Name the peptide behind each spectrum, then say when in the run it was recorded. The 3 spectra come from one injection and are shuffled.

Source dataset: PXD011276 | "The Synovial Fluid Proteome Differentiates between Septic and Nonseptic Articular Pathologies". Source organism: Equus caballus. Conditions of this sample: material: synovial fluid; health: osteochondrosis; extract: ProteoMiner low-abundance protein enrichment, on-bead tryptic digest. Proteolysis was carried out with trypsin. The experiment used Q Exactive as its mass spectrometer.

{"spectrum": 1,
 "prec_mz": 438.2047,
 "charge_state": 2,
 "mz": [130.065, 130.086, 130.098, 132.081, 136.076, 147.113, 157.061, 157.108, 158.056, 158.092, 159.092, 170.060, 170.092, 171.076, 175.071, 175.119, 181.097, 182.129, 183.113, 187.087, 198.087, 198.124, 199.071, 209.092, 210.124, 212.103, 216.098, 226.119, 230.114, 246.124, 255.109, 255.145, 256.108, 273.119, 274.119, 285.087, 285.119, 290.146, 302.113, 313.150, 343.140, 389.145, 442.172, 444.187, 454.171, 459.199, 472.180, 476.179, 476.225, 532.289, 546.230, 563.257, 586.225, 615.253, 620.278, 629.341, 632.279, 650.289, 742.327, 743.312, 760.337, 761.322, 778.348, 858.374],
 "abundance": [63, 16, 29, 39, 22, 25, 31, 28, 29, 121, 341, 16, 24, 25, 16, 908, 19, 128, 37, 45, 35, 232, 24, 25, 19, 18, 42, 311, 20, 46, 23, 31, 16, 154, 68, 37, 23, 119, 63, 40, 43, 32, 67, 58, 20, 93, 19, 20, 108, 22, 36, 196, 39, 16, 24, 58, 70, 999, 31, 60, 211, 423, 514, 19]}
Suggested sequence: PQSSWDR
Estimated confidence: very high
Next best: n/a
Fragment annotation: y1 = 175.119, y2 = 290.146, y3 = 476.225, y4 = 563.257, y5 = 650.289, y6 = 778.348, b2 = 226.119, b3 = 313.150, y1-H2O = 157.108, y1-NH3 = 158.092, y2-NH3 = 273.119, y3-NH3 = 459.199, y4-NH3 = 546.230, y5-H2O = 632.279, y6-H2O = 760.337, y6-NH3 = 761.322, b2-NH3 = 209.092, a2 = 198.124, int(SS-H2O) = 157.061, int(SS) = 175.071, int(QS-H2O) = 198.087, int(QS) = 216.098, int(SW-CO) = 246.124, int(SW-H2O) = 256.108, int(SW) = 274.119, int(WD) = 302.113, int(SWD) = 389.145, int(SSWD) = 476.179, immonium W = 159.092
Elution time: 25.9 minutes

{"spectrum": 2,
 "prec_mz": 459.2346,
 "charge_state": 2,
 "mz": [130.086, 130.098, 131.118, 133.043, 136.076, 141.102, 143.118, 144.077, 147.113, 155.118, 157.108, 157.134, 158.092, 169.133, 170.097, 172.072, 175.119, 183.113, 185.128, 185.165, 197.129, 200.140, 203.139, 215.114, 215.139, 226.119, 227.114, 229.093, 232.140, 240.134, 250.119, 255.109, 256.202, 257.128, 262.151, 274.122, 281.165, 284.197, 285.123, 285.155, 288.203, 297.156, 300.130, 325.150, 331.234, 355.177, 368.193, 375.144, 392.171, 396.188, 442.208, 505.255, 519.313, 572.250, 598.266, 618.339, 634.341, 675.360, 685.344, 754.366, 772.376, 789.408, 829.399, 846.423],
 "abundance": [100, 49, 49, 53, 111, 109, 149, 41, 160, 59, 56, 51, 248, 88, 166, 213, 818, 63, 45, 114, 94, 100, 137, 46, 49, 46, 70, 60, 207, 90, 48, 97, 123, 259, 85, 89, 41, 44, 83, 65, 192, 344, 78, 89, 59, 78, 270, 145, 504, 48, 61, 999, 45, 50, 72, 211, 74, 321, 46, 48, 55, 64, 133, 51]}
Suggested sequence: AGNGLLC[Carbamidomethyl]GR
Estimated confidence: very high
Next best: n/a
Fragment annotation: y1 = 175.119, y2 = 232.140, y3 = 392.171, y4 = 505.255, y5 = 618.339, y6 = 675.360, y7 = 789.408, y8 = 846.423, b4 = 300.130, y1-H2O = 157.108, y1-NH3 = 158.092, y3-NH3 = 375.144, y7-NH3 = 772.376, y8-NH3 = 829.399, b5-NH3 = 396.188, a3 = 215.114, int(GN-CO) = 144.077, int(GN) = 172.072, int(GNG) = 229.093, int(LC[Carbamidomethyl]) = 274.122, int(GLL) = 284.197, int(NGL) = 285.155, immonium C(cam) = 133.043
Elution time: 24.7 minutes

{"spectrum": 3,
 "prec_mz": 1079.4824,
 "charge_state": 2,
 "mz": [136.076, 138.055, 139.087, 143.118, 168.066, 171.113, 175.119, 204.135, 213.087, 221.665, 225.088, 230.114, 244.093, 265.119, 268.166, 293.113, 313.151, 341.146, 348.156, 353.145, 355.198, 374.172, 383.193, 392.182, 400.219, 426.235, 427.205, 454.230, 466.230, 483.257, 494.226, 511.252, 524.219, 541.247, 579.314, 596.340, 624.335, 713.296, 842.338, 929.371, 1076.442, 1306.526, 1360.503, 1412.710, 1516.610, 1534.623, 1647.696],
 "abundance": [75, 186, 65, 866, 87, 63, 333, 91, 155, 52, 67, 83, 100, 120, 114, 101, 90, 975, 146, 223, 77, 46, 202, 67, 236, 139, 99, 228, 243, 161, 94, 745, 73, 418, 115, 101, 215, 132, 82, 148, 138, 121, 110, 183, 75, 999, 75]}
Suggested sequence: [Carbamidomethyl]-LPDQLPMTEFSEGDNHDR
Estimated confidence: high
Next best: n/a
Fragment annotation: y1 = 175.119, y3 = 427.205, y4 = 541.247, y6 = 713.296, y7 = 842.338, y8 = 929.371, y9 = 1076.442, y11 = 1306.526, y13 = 1534.623, y14 = 1647.696, b1 = 171.113, b2 = 268.166, b3 = 383.193, b4 = 511.252, b5 = 624.335, y4-NH3 = 524.219, y13-H2O = 1516.610, b4-NH3 = 494.226, a1 = 143.118, a3 = 355.198, a4 = 483.257, a5 = 596.340, int(PD) = 213.087, int(DQ) = 244.093, int(PDQ) = 341.146, int(PDQL) = 454.230
Elution time: 43.6 minutes